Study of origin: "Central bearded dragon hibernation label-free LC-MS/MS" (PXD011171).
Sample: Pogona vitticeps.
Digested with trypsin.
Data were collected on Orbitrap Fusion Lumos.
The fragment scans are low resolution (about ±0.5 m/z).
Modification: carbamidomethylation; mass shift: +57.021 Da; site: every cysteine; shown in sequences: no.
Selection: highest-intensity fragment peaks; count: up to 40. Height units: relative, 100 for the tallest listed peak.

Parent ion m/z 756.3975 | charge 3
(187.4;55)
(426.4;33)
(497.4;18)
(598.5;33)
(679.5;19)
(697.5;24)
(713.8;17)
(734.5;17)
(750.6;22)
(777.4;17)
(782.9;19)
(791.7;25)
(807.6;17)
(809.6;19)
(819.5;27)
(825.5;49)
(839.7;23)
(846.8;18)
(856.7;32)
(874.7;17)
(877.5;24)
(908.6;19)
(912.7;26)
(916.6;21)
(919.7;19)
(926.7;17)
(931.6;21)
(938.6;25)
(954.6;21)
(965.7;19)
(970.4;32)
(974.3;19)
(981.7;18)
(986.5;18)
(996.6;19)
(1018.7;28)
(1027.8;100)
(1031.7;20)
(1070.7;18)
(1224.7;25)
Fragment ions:
y4	426.4
y5 +A	497.4
y6 +T	598.5
y7 +V	697.5
y9 +AG	825.5
y10 +I	938.6
y15 2+	734.5
b4 2+	187.4
b10	996.6
b20 2+	970.4
b21 2+ +P	1018.7
y7-H2O	679.5
y9-H2O	807.6
b19-H2O 2+	912.7
precursor-H2O 3+	750.6
Call: NNSGPDSKPVVSFIAGVTAPPGR
How sure: probable, 90%
Chemical formula: C99H159N29O32
Monoisotopic mass: 2266.1706 Da
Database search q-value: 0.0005
Order taken from the database: N1-G4, P5-K8, P9-V10, V11-F13, A15-G16, G22-R23